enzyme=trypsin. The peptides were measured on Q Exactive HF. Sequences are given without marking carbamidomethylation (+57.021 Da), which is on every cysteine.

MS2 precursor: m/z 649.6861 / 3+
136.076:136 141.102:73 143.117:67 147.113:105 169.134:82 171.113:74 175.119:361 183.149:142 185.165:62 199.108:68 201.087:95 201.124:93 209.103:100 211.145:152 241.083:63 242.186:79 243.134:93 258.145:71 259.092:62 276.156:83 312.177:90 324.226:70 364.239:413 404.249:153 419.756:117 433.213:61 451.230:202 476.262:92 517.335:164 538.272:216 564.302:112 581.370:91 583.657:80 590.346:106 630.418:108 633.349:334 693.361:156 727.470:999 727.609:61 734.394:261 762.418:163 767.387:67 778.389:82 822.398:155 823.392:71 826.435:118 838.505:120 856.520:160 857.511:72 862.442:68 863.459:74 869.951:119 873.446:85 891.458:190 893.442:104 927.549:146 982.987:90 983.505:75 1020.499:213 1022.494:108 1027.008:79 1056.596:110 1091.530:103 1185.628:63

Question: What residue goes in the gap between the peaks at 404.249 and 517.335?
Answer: Here the gap is 113.086, a match for leucine or isoleucine (L/I) with its residue mass of 113.084.

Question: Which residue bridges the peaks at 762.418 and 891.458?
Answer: Peak-to-peak difference 129.040; matches glutamate (E), residue mass 129.043.

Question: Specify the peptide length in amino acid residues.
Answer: Number of residues: 17.

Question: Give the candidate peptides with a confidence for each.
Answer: TPHAEILEEAEPLLKEK
Confidence: 99%
Next best: -

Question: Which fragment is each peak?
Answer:
147.113	y1
171.113	a2
183.149	PL-CO internal
199.108	b2
201.087	AE internal
209.103	HA internal
211.145	PL internal
241.083	EE-H2O internal
242.186	LK internal
243.134	EI internal
258.145	y2-H2O
259.092	EE internal
276.156	y2
324.226	PLL internal
364.239	y6²⁺
404.249	y3
419.756	y7-H2O²⁺
451.230	HAEI internal
517.335	y4
630.418	y5
727.470	y6
762.418	b7
838.505	y7-H2O
856.520	y7
863.459	a8
873.446	b8-H2O
891.458	b8
927.549	y8
1020.499	b9
1056.596	y9
1091.530	b10
1185.628	y10

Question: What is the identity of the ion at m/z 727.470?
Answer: m/z 727.470 is identified as y6, representing the last 6 residues (PLLKEK), charge 1+.